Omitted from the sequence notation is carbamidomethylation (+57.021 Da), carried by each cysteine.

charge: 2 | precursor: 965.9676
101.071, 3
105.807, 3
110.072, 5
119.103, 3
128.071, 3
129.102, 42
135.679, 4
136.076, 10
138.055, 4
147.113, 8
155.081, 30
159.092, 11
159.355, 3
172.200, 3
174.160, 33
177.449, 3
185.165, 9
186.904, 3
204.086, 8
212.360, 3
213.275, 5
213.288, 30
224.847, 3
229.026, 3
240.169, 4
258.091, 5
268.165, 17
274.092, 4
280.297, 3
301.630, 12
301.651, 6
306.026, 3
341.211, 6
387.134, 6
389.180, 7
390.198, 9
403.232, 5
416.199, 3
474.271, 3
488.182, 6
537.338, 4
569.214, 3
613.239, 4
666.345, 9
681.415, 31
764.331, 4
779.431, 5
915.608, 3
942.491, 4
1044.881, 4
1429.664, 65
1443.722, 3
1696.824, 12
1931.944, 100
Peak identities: 147.113 y1+, 390.198 y3+, 666.345 y5+, 779.431 y6+, 942.491 y7+, 1429.664 y11+, 1696.824 y14+, 389.180 b4+, 129.102 y1-H2O+, 268.165 internal PGL, 387.134 internal PCE, 488.182 internal PCET, 764.331 internal PCETYI, 136.076 immonium Y
Interpretation: YAPGLPCETYIYLNEK
Conf.: confident
Modified residues: only the fixed ones
Monoisotopic mass: 1929.9183 Da
Precursor mass error: +1.2 ppm
Cleavages seen: 8 of 15
Protein: Leucine-rich repeat-containing protein 17 (XELAEV_18020966mg, A0A974D8P9)
Taxon: Xenopus laevis
Neutral mass: 1929.921 Da
Order not fixed by the main ion series: Y1-A2, P3-G4, P6-T9, Y12-L13, N14-E15

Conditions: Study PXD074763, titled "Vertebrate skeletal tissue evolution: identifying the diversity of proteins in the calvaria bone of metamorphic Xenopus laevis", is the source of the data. The sample was prepared from Xenopus laevis. The proteins were cleaved with trypsin. Spectrometer: Q Exactive HF-X. Fragments with a clear isotope pattern were recalculated as singly charged ions.